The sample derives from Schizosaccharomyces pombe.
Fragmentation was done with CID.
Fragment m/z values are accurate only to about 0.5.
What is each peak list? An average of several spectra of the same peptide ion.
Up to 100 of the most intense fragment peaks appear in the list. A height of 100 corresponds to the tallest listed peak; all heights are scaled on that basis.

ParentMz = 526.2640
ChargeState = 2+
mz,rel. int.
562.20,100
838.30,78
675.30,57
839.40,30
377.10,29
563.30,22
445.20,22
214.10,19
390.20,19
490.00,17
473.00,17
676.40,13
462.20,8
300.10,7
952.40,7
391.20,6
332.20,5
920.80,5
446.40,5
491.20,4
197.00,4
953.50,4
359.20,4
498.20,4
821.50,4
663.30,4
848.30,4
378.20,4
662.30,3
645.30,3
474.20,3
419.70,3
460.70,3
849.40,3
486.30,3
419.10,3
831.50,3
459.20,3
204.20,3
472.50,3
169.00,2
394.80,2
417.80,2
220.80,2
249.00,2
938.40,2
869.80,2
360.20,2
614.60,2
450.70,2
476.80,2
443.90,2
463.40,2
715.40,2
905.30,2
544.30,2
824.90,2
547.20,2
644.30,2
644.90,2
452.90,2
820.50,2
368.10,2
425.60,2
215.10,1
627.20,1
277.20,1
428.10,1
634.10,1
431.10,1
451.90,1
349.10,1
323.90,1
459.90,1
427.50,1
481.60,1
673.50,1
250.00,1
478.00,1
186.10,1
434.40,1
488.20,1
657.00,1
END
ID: VNYLGDWGK - firm, 99%
PTMs: none; Calculated mass: 1050.5134 Da; Intensity explained: 69%; Protein match: Probable arginine--tRNA ligase, cytoplasmic (mrs1, O74781); Position in protein: 184-192; Protein's organism: Schizosaccharomyces pombe
Marked peaks: {"y5": 562.20, "y7": 838.30, "y6": 675.30, "y7 isotope": 839.40, "b3": 377.10, "y5 isotope": 563.30, "b2": 214.10, "y3": 390.20, "y6 isotope": 676.40, "a4": 462.20, "y8": 952.40, "y3 isotope": 391.20, "b2-NH3": 197.00, "y8 isotope": 953.50, "b3-H2O": 359.20, "b7": 848.30, "b3 isotope": 378.20, "b6": 662.30, "b6-NH3": 645.30, "y7²⁺": 419.70, "y2": 204.20}